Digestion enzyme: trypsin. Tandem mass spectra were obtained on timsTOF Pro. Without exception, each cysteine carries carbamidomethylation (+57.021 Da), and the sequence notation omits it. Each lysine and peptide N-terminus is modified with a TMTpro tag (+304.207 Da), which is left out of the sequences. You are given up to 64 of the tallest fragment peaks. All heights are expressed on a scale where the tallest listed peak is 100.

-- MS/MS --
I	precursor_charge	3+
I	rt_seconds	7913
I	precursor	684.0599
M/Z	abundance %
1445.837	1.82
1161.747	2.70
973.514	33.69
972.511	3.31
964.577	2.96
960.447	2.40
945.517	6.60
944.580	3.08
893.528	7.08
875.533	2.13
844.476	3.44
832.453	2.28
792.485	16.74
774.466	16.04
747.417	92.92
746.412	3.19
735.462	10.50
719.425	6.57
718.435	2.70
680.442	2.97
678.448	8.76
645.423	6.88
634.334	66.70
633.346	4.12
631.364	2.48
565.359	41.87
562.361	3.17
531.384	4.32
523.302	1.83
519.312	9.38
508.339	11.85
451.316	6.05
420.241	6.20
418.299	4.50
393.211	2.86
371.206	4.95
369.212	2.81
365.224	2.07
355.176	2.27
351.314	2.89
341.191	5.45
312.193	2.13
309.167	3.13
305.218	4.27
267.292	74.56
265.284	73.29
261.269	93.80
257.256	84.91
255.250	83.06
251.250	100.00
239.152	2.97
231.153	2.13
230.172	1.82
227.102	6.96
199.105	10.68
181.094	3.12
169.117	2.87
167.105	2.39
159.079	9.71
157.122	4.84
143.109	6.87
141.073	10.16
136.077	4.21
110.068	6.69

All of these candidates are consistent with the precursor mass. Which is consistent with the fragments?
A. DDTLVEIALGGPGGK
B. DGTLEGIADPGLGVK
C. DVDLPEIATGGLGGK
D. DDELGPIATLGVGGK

Candidate C.

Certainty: confident, 99%
Fragment matches:
  420.24 b1+
  451.32 y1+
  508.34 y2+
  519.31 b2+
  565.36 y3+
  634.33 b3+
  678.45 y4+
  718.44 y5-NH3+
  719.43 a4+
  735.46 y5+
  747.42 b4+
  792.49 y6+
  844.48 b5+
  875.53 y7-H2O+
  893.53 y7+
  945.52 a6+
  964.58 y8+
  973.51 b6+